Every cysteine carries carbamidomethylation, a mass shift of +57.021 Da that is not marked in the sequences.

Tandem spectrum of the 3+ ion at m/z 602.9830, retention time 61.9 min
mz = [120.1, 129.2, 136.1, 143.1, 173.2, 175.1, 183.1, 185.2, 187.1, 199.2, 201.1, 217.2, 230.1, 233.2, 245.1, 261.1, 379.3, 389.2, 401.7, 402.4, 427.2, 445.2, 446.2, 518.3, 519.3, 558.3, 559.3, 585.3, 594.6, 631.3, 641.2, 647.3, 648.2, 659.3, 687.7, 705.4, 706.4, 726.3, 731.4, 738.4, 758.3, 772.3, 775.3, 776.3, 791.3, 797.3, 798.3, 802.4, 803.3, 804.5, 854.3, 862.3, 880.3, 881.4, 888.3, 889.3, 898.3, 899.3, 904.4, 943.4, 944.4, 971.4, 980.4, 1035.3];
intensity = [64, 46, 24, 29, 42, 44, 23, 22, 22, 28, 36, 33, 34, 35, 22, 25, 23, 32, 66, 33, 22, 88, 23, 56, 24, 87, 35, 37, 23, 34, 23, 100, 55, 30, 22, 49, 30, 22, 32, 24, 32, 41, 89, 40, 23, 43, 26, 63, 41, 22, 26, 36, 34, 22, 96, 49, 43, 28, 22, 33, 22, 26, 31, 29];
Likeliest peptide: LSSAQTALM[Oxidation]LQEETIR
Match confidence: 0.99
Chemical formula: C75H131N21O28S | Monoisotopic mass: 1805.9193 Da | Precursor mass error: +4.3 ppm | Bonds covered: 9 of 15 | Taxon: Exaiptasia diaphana
Peak labels:
- 173.2: a2
- 175.1: y1
- 183.1: b2-H2O
- 201.1: b2
- 389.2: y3
- 518.3: y4
- 519.3: y4 M+1
- 641.2: b7-H2O
- 647.3: y5
- 648.2: y5 M+1
- 659.3: b7
- 772.3: b8
- 775.3: y6
- 776.3: y6 M+1
- 888.3: y7
- 889.3: y7 M+1
- 1035.3: y8

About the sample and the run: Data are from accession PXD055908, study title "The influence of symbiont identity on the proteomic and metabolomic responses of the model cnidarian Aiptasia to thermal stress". Biological source: Exaiptasia diaphana. Digest: trypsin. The peptide ions were fragmented by HCD; the mass spectrometer was Orbitrap Fusion Lumos. Fragments were measured at unit resolution, so match them within 0.5 m/z.